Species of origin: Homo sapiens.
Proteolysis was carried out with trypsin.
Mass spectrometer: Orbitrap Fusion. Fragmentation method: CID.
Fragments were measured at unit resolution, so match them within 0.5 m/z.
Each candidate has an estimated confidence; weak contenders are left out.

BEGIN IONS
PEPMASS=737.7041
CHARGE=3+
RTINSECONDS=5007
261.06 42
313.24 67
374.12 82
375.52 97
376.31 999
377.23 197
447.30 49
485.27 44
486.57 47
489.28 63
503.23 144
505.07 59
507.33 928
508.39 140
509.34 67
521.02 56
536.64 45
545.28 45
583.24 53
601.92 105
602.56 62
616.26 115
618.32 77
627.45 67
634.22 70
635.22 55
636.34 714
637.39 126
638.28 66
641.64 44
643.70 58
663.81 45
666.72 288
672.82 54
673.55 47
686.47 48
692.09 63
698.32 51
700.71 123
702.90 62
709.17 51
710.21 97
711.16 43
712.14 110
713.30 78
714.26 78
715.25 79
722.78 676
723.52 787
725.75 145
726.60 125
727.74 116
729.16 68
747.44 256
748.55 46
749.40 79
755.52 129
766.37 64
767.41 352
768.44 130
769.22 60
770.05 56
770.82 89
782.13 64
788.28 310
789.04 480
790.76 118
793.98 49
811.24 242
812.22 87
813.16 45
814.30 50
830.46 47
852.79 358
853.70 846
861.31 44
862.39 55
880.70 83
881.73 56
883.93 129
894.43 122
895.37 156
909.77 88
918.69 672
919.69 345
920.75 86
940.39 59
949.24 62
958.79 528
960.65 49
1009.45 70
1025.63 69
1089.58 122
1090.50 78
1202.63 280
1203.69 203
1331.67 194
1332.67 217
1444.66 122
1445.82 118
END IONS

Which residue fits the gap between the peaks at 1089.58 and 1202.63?
The gap equals 113.05 and corresponds to leucine or isoleucine (L/I), which has a residue mass of 113.08.

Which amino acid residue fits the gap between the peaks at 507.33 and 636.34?
The gap comes to 129.01. The residue that fits is glutamate (E), residue mass 129.04.

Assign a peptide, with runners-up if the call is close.
QDEPIDLFMIEIMEMK[TMT6plex], probability 0.99

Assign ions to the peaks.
{"376.31": "y1", "377.23": "y1 iso1", "507.33": "y2", "508.39": "y2 iso1", "545.28": "b9^2+", "583.24": "b5", "601.92": "b10^2+", "627.45": "y8^2+", "636.34": "y3", "637.39": "y3 iso1", "666.72": "b11^2+", "698.32": "b6", "700.71": "y9^2+", "722.78": "b12^2+", "749.40": "y4-18", "767.41": "y4", "768.44": "y4 iso1", "788.28": "b13^2+", "852.79": "b14^2+", "918.69": "b15^2+", "1009.45": "y6", "1089.58": "b9", "1090.50": "b9 iso1", "1202.63": "b10", "1203.69": "b10 iso1", "1331.67": "b11", "1444.66": "b12", "1445.82": "b12 iso1"}

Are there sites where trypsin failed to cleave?
No, none.